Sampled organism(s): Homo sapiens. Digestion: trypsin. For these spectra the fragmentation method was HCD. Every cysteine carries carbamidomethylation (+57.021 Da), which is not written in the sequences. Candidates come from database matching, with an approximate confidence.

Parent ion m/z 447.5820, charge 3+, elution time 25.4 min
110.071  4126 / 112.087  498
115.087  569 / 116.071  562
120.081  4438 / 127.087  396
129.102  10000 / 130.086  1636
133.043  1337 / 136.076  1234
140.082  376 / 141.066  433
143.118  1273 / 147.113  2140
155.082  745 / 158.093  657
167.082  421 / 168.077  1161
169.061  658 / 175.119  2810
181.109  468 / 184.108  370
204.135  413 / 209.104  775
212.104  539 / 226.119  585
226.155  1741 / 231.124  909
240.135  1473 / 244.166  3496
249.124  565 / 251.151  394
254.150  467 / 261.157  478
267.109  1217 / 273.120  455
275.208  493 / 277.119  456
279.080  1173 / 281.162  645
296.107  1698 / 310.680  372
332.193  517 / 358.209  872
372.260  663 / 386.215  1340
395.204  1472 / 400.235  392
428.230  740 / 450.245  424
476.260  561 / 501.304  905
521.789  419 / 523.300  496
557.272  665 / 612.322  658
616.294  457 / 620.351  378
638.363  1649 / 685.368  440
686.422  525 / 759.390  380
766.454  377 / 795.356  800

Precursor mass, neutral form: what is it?
1339.724 Da, calculated as (m/z − 1.00728) × 3.

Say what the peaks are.
129.102	y1-H2O
120.081	Imm-F
110.071	Imm-H
244.166	y2
147.113	y1
226.155	y2-H2O
638.363	y5
130.086	y1-NH3
395.204	EKH internal
168.077	b2-H2O
501.304	y4
428.230	b4-H2O
557.272	b5-H2O
372.260	y3
169.061	b2-NH3
158.093	a2
281.162	b3-H2O
523.300	KHEK internal
685.368	b6-H2O
521.789	y8^2+
620.351	y5-H2O
766.454	y6
310.680	y5-H2O^2+

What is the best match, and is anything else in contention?
QGLFEKHEKPK - 99%